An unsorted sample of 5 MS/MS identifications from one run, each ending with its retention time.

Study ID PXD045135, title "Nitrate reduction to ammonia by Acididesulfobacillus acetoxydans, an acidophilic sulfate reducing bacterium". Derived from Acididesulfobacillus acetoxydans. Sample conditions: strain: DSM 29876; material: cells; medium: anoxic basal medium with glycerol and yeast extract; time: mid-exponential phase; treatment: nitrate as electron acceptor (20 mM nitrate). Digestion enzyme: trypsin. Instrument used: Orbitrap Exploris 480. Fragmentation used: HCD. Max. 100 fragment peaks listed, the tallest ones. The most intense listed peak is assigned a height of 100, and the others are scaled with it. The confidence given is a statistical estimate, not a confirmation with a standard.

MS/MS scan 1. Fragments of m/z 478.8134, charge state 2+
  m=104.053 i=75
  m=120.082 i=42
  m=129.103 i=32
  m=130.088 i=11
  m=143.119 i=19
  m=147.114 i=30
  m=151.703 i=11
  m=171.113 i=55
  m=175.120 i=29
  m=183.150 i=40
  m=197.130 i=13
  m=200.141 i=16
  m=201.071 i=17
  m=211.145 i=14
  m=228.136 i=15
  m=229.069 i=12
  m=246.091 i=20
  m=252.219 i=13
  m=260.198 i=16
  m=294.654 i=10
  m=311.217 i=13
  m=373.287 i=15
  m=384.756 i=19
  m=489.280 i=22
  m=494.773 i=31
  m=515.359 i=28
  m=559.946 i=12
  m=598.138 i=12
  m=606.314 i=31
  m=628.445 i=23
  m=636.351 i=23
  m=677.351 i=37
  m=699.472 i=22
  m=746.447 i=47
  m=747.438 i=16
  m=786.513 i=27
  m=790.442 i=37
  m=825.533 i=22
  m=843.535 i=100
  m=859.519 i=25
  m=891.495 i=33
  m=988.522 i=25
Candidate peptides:
#1 IGSALAALLK [confident, 99%]
Matched peaks:
| m/z | ion |
|---|---|
| 129.10 | y1-H2O |
| 130.09 | y1-NH3 |
| 143.12 | a2 |
| 147.11 | y1 |
| 171.11 | b2 |
| 260.20 | y2 |
| 373.29 | y3 |
| 384.76 | y8-H2O^2 |
| 515.36 | y5 |
| 628.45 | y6 |
| 699.47 | y7 |
| 786.51 | y8 |
| 825.53 | y9-H2O |
| 843.54 | y9 |
Retention time: 31.1 min

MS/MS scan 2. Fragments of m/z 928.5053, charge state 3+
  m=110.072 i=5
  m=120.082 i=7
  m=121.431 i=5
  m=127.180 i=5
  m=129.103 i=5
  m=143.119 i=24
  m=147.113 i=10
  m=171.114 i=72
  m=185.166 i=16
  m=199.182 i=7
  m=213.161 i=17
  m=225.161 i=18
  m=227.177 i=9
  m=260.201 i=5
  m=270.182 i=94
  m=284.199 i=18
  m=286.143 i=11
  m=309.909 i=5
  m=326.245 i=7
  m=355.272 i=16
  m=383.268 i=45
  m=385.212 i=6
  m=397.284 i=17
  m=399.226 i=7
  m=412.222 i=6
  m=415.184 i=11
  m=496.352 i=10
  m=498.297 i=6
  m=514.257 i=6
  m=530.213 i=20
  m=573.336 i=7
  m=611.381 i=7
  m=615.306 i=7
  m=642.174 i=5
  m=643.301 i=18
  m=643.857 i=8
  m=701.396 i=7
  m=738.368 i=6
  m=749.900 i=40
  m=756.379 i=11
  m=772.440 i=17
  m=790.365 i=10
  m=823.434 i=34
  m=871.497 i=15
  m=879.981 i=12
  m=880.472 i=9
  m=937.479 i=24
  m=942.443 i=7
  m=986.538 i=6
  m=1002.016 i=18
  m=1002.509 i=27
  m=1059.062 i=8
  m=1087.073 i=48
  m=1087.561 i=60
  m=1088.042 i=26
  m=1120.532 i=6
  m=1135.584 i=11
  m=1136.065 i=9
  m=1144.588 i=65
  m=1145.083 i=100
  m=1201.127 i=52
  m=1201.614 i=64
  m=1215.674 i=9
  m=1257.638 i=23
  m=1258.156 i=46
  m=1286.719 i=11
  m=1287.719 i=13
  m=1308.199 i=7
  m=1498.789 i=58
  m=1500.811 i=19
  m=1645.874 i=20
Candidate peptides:
#1 VAVLIDGLEDIFPDAKTDVAQQNALK [confident, 99%]
Matched peaks:
| m/z | ion |
|---|---|
| 120.08 | Imm-F |
| 129.10 | y1-H2O |
| 143.12 | a2 |
| 147.11 | y1 |
| 171.11 | b2 |
| 185.17 | internal VL-CO |
| 199.18 | internal LI-CO |
| 213.16 | internal VL |
| 227.18 | internal LI |
| 260.20 | y2 |
| 270.18 | b3 |
| 284.20 | internal AVL |
| 286.14 | internal IDG |
| 326.25 | internal VLI |
| 355.27 | a4 |
| 383.27 | b4 |
| 397.28 | internal AVLI |
| 399.23 | internal LIDG |
| 412.22 | internal PDAK |
| 415.18 | internal DGLE |
| 496.35 | b5 |
| 573.34 | y5 |
| 611.38 | b6 |
| 643.86 | y12^2 |
| 701.40 | y6 |
| 749.90 | y14^2 |
| 772.44 | y7 |
| 823.43 | y15^2 |
| 871.50 | y8 |
| 879.98 | y16^2 |
| 937.48 | y17^2 |
| 986.54 | y9 |
| 1002.02 | y18^2 |
| 1002.51 | y18^2 isotope |
| 1087.07 | y20^2 |
| 1087.56 | y10 |
| 1135.58 | y21-H2O^2 |
| 1136.07 | y21-NH3^2 |
| 1144.59 | y21^2 |
| 1145.08 | y21^2 isotope |
| 1201.13 | y22^2 |
| 1215.67 | y11 |
| 1257.64 | y23^2 |
| 1286.72 | y12 |
| 1287.72 | y12 isotope |
| 1498.79 | y14 |
| 1645.87 | y15 |
Retention time: 41.0 min

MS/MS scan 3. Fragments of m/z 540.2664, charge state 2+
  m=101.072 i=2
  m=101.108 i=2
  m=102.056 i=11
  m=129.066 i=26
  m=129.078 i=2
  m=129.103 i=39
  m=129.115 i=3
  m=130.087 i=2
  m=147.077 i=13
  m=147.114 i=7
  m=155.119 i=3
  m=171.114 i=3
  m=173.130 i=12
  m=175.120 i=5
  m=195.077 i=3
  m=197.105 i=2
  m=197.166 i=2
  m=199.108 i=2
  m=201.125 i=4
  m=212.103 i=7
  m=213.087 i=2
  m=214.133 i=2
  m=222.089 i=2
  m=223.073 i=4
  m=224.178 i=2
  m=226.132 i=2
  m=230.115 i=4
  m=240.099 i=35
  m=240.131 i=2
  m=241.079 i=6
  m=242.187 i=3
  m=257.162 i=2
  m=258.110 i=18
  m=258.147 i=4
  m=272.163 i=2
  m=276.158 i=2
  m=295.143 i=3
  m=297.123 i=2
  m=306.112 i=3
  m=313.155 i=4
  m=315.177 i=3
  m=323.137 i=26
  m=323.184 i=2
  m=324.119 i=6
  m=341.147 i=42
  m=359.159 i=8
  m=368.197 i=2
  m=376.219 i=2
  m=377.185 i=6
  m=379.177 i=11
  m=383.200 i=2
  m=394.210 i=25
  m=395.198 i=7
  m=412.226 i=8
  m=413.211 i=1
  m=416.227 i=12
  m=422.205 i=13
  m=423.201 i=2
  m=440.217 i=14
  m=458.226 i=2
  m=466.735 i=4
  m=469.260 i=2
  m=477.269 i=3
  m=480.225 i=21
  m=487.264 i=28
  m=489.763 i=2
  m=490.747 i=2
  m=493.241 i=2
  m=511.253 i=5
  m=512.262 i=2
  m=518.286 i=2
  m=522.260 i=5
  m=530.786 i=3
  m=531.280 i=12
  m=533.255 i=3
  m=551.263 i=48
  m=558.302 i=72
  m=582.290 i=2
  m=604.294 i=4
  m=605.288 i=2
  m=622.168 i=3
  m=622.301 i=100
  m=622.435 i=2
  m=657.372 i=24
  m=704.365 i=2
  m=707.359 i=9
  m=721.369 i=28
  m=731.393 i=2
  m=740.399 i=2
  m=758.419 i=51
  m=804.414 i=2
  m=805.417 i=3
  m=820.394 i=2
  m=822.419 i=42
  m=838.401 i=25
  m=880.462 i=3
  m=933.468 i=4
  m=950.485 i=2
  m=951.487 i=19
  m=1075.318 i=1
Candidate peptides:
#1 EQTVAATGM[+15.9949]R [confident, 99%]
Matched peaks:
| m/z | ion |
|---|---|
| 101.07 | Imm-Q |
| 102.06 | a1 |
| 129.12 | Imm-R |
| 171.11 | internal VA |
| 173.13 | internal TV-CO |
| 175.12 | y1 |
| 201.13 | internal TV |
| 230.12 | a2 |
| 240.10 | b2-H2O |
| 258.11 | b2 |
| 272.16 | internal TVA |
| 306.11 | internal TGM[+15.9949] |
| 315.18 | y3-CH4SO |
| 341.15 | b3-H2O |
| 359.16 | b3 |
| 379.18 | y3 |
| 416.23 | y4-CH4SO |
| 440.22 | b4-H2O |
| 458.23 | b4 |
| 466.74 | y9-H2O^2 |
| 480.23 | y4 |
| 487.26 | y5-CH4SO |
| 511.25 | b5-H2O |
| 533.26 | y5-H2O |
| 551.26 | y5 |
| 558.30 | y6-CH4SO |
| 582.29 | b6-H2O |
| 604.29 | y6-H2O |
| 622.30 | y6 |
| 657.37 | y7-CH4SO |
| 721.37 | y7 |
| 758.42 | y8-CH4SO |
| 804.41 | y8-H2O |
| 822.42 | y8 |
| 950.49 | y9 |
Retention time: 5.6 min

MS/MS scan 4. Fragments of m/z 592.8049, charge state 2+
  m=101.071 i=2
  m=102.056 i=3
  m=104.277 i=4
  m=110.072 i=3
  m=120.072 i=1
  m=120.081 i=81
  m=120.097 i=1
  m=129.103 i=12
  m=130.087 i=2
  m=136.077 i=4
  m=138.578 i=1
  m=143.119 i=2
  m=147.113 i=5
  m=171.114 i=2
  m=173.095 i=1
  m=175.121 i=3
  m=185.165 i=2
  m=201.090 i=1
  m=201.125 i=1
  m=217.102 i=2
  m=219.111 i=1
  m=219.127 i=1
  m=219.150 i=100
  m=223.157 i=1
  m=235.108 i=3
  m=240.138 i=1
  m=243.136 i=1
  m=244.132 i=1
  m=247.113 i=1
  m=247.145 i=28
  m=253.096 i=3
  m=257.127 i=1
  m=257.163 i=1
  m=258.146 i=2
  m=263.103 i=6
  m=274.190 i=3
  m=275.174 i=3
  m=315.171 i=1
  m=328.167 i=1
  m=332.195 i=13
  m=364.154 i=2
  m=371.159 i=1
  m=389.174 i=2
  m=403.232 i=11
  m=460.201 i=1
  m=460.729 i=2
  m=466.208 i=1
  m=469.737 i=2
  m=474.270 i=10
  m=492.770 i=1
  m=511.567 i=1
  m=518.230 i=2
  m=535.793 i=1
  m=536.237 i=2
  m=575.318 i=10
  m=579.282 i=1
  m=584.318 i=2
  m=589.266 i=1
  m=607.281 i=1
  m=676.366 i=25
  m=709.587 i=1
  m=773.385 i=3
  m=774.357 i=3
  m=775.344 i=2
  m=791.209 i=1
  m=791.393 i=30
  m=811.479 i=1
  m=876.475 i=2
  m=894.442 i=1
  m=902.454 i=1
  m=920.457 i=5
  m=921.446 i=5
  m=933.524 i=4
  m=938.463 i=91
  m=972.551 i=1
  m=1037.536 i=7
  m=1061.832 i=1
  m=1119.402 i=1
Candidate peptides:
#1 FVFDTTAAGQK [confident, 99%]
Matched peaks:
| m/z | ion |
|---|---|
| 101.07 | Imm-Q |
| 120.08 | Imm-F |
| 129.10 | y1-H2O |
| 130.09 | y1-NH3 |
| 147.11 | y1 |
| 173.10 | internal TA |
| 219.15 | a2 |
| 235.11 | internal FD-CO |
| 244.13 | internal TAA |
| 247.15 | b2 |
| 257.13 | internal AGQ |
| 257.16 | y2-H2O |
| 258.15 | y2-NH3 |
| 263.10 | internal FD |
| 275.17 | y2 |
| 315.17 | y3-NH3 |
| 332.20 | y3 |
| 364.15 | internal FDT |
| 403.23 | y4 |
| 460.73 | y9-H2O^2 |
| 469.74 | y9^2 |
| 474.27 | y5 |
| 575.32 | y6 |
| 676.37 | y7 |
| 773.39 | y8-H2O |
| 791.39 | y8 |
| 920.46 | y9-H2O |
| 938.46 | y9 |
| 1037.54 | y10 |
Retention time: 21.1 min

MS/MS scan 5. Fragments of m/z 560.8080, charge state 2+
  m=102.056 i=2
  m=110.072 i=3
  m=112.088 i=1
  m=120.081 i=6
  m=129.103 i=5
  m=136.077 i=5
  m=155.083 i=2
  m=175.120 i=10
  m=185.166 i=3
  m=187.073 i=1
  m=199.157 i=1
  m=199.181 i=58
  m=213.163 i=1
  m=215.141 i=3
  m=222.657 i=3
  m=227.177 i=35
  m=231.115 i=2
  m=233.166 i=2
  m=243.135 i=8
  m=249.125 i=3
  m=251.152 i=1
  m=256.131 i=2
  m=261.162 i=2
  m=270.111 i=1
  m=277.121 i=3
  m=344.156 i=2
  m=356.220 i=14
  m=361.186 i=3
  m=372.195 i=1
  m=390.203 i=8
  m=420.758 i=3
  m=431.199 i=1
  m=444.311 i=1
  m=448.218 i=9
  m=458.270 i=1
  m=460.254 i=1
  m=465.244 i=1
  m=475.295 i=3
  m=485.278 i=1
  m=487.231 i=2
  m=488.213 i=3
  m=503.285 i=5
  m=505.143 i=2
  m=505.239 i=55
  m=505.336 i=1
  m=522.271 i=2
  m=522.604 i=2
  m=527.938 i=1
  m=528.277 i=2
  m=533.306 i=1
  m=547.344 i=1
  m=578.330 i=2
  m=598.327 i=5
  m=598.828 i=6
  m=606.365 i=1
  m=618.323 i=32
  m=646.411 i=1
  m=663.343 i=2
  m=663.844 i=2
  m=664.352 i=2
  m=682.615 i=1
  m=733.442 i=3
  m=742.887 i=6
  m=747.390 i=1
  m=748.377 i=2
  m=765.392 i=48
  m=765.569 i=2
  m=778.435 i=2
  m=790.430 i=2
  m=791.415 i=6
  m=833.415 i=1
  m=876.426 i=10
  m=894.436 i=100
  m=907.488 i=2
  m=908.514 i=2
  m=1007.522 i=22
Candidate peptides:
#1 ILEFLGSGER [confident, 99%]
Matched peaks:
| m/z | ion |
|---|---|
| 102.06 | Imm-E |
| 112.09 | Imm-R-NH3 |
| 120.08 | Imm-F |
| 175.12 | y1 |
| 187.07 | internal GE |
| 199.18 | a2 |
| 215.14 | internal LE-CO |
| 227.18 | b2 |
| 233.17 | internal FL-CO |
| 243.14 | internal LE |
| 249.13 | internal EF-CO |
| 261.16 | internal FL |
| 277.12 | internal EF |
| 344.16 | y3-NH3 |
| 356.22 | b3 |
| 361.19 | y3 |
| 372.20 | internal LEF-H2O |
| 390.20 | internal LEF |
| 448.22 | y4 |
| 475.30 | a4 |
| 485.28 | b4-H2O |
| 487.23 | y5-H2O |
| 488.21 | y5-NH3 |
| 503.29 | b4 |
| 505.24 | y5 |
| 618.32 | y6 |
| 765.39 | y7 |
| 876.43 | y8-H2O |
| 894.44 | y8 |
| 1007.52 | y9 |
Retention time: 27.5 min